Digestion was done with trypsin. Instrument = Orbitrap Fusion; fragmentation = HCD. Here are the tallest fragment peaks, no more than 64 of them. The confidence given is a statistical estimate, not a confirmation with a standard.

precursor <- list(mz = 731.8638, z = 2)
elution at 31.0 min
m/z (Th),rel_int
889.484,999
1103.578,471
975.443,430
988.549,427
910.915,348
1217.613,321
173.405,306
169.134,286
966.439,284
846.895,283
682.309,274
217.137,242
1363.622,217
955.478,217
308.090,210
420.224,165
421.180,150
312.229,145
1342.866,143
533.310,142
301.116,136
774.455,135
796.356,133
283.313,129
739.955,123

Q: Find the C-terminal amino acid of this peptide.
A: Lysine, K.

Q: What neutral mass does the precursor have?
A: That works out to 1461.713 Da: (m/z − 1.00728) × 2.

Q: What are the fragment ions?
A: y4 420.224 | y5 +L 533.310 | y7 +LQ 774.455 | y8 +D 889.484 | y9 +V 988.549 | y10 +D 1103.578 | y11 +N 1217.613 | AND internal 301.116

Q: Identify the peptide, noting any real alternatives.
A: SSANDVDLQLAAMK
ID confidence: 99%

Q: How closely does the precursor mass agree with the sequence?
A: The calculated m/z equals 731.8639; accordingly, the error equals -0.2 ppm.